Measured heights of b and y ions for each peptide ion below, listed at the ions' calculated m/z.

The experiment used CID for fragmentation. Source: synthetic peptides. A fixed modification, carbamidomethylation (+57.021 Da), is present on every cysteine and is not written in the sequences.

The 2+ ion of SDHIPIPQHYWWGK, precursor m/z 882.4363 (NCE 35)
340.125 159 b3
390.214 19 y3
453.209 210 b4
513.262 2 b9 2+
550.262 19 b5
551.267 7 y8 2+
576.293 31 y4
594.793 4 b10 2+
607.809 2 y9 2+
656.335 10 y10 2+
663.346 109 b6
687.833 8 b11 2+
712.877 40 y11 2+
739.356 29 y5
760.399 6 b7
781.407 184 y12 2+
809.383 29 b13 2+
838.920 6 y13 2+
876.415 3 y6
888.457 3 b8
1004.474 7 y7
1025.516 21 b9
1101.526 291 y8
1188.580 31 b10
1214.611 16 y9
1311.663 999 y10
1374.659 41 b11
1424.747 35 y11
1560.738 17 b12
1561.806 7 y12
1617.760 6 b13
1676.833 1 y13

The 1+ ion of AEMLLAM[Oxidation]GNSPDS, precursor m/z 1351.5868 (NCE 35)
405.162 4 y4
445.212 12 b4
519.205 4 y5
558.296 24 b5
576.226 22 y6
629.333 48 b6
723.261 185 y7
776.368 232 b7
794.299 168 y8
833.390 80 b8
907.383 98 y9
947.432 144 b9
1020.467 61 y10
1034.464 999 b10
1131.517 17 b11
1151.507 90 y11
1246.544 200 b12
1280.550 6 y12

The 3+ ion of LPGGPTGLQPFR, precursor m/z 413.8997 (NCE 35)
175.119 36 y1
210.124 199 y3 2+
211.144 25 b2
268.166 50 b3
274.153 113 y4 2+
322.187 25 y2
325.187 7 b4
359.206 3 y6 2+
419.240 999 y3
422.240 5 b5
458.256 5 y8 2+
515.277 14 y10 2+
523.287 7 b6
547.299 74 y4
580.309 8 b7
660.383 1 y5
693.393 12 b8
818.452 1 y7
821.452 4 b9

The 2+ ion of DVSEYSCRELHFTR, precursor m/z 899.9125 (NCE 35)
276.167 8 y2
302.135 3 b3
423.235 28 y3
431.177 5 b4
479.764 9 y7 2+
499.206 4 b8 2+
560.294 69 y4
594.241 11 b5
603.296 10 y9 2+
620.269 2 b10 2+
673.378 109 y5
681.273 4 b6
684.828 160 y10 2+
688.799 61 b11 2+
749.349 14 y11 2+
762.333 31 b12 2+
792.865 30 y12 2+
802.421 64 y6
812.857 27 b13 2+
842.399 999 y13 2+
958.522 4 y7
997.404 32 b8
1118.552 3 y8
1126.447 73 b9
1205.584 4 y9
1239.531 70 b10
1368.648 1 y10
1376.590 35 b11
1497.690 1 y11
1523.658 11 b12
1584.722 1 y12
1624.706 16 b13

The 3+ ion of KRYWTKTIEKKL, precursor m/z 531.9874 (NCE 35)
194.650 10 y3 2+
259.171 25 y4 2+
260.197 219 y2
285.203 16 b2
315.713 57 y5 2+
366.237 134 y6 2+
368.200 52 b5 2+
388.292 336 y3
430.284 47 y7 2+
432.248 999 b6 2+
448.267 132 b3
480.808 24 y8 2+
482.772 710 b7 2+
517.334 312 y4
539.314 38 b8 2+
603.835 694 b9 2+
630.419 248 y5
634.346 122 b4
667.883 864 b10 2+
731.466 513 y6
731.930 513 b11 2+
733.430 75 y11 2+
735.394 153 b5
859.561 6 y7
863.489 143 b6
1077.620 19 b8
1146.688 17 y9

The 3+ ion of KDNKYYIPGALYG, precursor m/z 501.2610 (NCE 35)
239.103 197 y2
244.129 1 b2
325.169 1 b5 2+
352.187 13 y3
358.172 4 b3
406.701 10 b6 2+
423.224 2 y4
463.243 124 b7 2+
480.245 5 y5
486.267 17 b4
540.280 3 b9 2+
575.798 51 b10 2+
577.298 79 y6
629.827 7 y11 2+
632.340 999 b11 2+
649.330 6 b5
687.340 3 y12 2+
690.382 1 y7
713.872 481 b12 2+
812.394 5 b6
853.445 1 y8
925.478 3 b7
1022.531 1 b8
1150.589 1 b10

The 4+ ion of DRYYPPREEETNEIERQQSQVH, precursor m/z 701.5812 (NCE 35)
255.145 107 y2
272.135 23 b2
294.823 2 y7 3+
316.828 2 b7 3+
348.161 12 b5 2+
359.842 1 b8 3+
375.532 3 y9 3+
383.204 10 y3
418.546 48 y10 3+
435.199 28 b3
441.731 81 y7 2+
456.560 9 y11 3+
470.236 50 y4
474.738 48 b7 2+
490.243 3 y12 3+
506.252 19 y8 2+
517.567 16 b12 3+
533.257 12 y13 3+
539.259 48 b8 2+
560.581 30 b13 3+
562.794 211 y9 2+
598.262 152 b4
598.276 152 b14 3+
598.294 152 y5
603.781 105 b9 2+
619.285 15 y15 3+
627.315 38 y10 2+
641.290 20 b15 3+
668.302 112 b10 2+
684.337 96 y11 2+
693.324 127 b16 3+
695.315 6 b5
718.826 46 b11 2+
726.353 35 y6
734.861 102 y12 2+
736.010 299 b17 3+
736.021 299 y18 3+
775.847 185 b12 2+
790.375 103 y19 3+
792.367 40 b6
799.382 120 y13 2+
807.707 354 b19 3+
840.368 999 b13 2+
844.730 959 y20 3+
863.903 63 y14 2+
882.454 5 y7
896.764 72 y21 3+
896.910 72 b14 2+
928.424 72 y15 2+
948.469 15 b7
961.432 278 b15 2+
1006.475 9 y16 2+
1011.497 31 y8
1039.482 10 b16 2+
1055.001 3 y17 2+
1077.511 3 b8
1103.512 4 b17 2+
1103.528 4 y18 2+
1124.581 8 y9
1167.541 13 b18 2+
1206.554 1 b9
1253.623 12 y10
1266.591 72 y20 2+
1275.086 70 b20 2+
1324.620 1 b21 2+
1335.596 4 b10
1344.642 7 y21 2+
1367.666 1 y11
1436.644 1 b11

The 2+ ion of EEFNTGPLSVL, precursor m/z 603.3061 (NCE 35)
231.170 66 y2
259.092 21 b2
318.202 84 y3
406.161 49 b3
431.286 35 y4
520.204 318 b4
528.339 999 y5
585.361 619 y6
621.251 199 b5
678.273 49 b6
686.408 56 y7
775.326 7 b7
800.451 79 y8
888.410 328 b8
947.520 16 y9
975.442 89 b9
1074.510 133 b10
1076.562 70 y10

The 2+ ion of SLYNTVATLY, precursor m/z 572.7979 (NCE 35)
182.081 248 y1
201.123 17 b2
295.165 223 y2
364.187 53 b3
396.213 234 y3
467.250 999 y4
478.230 103 b4
566.318 40 y5
579.277 38 b5
667.366 98 y6
678.346 886 b6
749.383 264 b7
781.409 58 y7
850.430 151 b8
944.472 25 y8
963.515 522 b9

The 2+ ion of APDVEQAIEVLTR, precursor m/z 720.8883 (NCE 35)
276.167 133 y2
284.124 205 b3
383.193 199 b4
389.251 329 y3
401.245 1 y7 2+
465.274 3 y8 2+
488.319 477 y4
512.235 242 b5
579.330 11 y10 2+
617.362 800 y5
636.843 6 y11 2+
640.294 274 b6
685.370 631 y12 2+
711.331 408 b7
730.446 675 y6
801.483 823 y7
824.415 288 b8
929.541 859 y8
953.457 192 b9
1052.526 230 b10
1058.584 999 y9
1157.652 220 y10
1165.610 127 b11
1266.658 24 b12
1272.679 201 y11
1369.732 5 y12

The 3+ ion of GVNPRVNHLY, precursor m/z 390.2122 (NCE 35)
136.074 6 immonium Y
157.097 67 b2
182.081 6 y1
262.651 1 b5 2+
271.140 12 b3
295.165 2 y2
312.185 1 b6 2+
323.171 1 y5 2+
368.193 4 b4
369.206 3 b7 2+
401.222 1 y6 2+
432.224 1 y3
437.736 4 b8 2+
449.748 95 y7 2+
506.770 999 y8 2+
524.294 1 b5
546.267 19 y4
556.304 1 y9 2+
623.362 1 b6
645.336 4 y5
737.405 1 b7

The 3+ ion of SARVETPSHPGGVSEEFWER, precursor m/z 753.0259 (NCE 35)
272.148 8 b5 2+
304.162 11 y2
315.178 16 b3
319.158 2 y4 2+
371.198 12 b7 2+
414.246 22 b4
448.201 6 y6 2+
483.244 124 b9 2+
490.241 27 y3
531.770 21 b10 2+
541.251 14 y8 2+
543.289 79 b5
560.281 42 b11 2+
588.791 97 b12 2+
598.273 10 y10 2+
637.309 112 y4
638.326 137 b13 2+
644.336 83 b6
646.799 999 y11 2+
681.842 41 b14 2+
715.328 45 y12 2+
741.389 112 b7
746.363 37 b15 2+
758.844 8 y13 2+
766.352 75 y5
807.371 38 y14 2+
810.884 145 b16 2+
828.421 185 b8
857.895 48 y15 2+
884.418 59 b17 2+
895.394 50 y6
922.416 18 y16 2+
965.480 620 b9
971.950 10 y17 2+
982.427 235 y7
1041.979 88 b19 2+
1050.001 6 y18 2+
1062.533 7 b10
1081.495 41 y8
1085.519 6 y19 2+
1119.554 9 b11
1138.516 75 y9
1195.538 107 y10
1275.644 10 b13
1292.591 318 y11
1362.676 2 b14
1429.650 1 y12
1516.682 1 y13

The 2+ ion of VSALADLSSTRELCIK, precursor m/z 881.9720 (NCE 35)
260.197 19 y2
371.229 96 b4
420.228 181 y3
442.266 50 b5
533.312 275 y4
547.287 62 y9 2+
551.299 49 b11 2+
557.293 197 b6
603.829 520 y10 2+
615.820 97 b12 2+
661.343 252 y11 2+
662.354 173 y5
670.377 154 b7
672.362 203 b13 2+
696.861 176 y12 2+
752.377 227 b14 2+
753.403 430 y13 2+
757.409 243 b8
788.922 383 y14 2+
818.455 466 y6
832.438 434 y15 2+
844.441 346 b9
919.503 80 y7
945.489 56 b10
1006.535 367 y8
1093.567 916 y9
1101.590 253 b11
1206.651 999 y10
1230.632 356 b12
1321.678 403 y11
1343.717 656 b13
1392.715 426 y12
1503.747 334 b14
1505.799 36 y13
1576.836 27 y14
1616.831 552 b15

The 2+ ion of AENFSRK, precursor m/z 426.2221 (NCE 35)
147.113 260 y1
201.087 409 b2
269.161 87 y4 2+
303.214 176 y2
315.130 145 b3
326.182 999 y5 2+
353.169 100 b6 2+
390.246 682 y3
390.704 682 y6 2+
462.198 97 b4
537.314 398 y4
549.230 64 b5
651.357 741 y5
705.331 500 b6
780.400 5 y6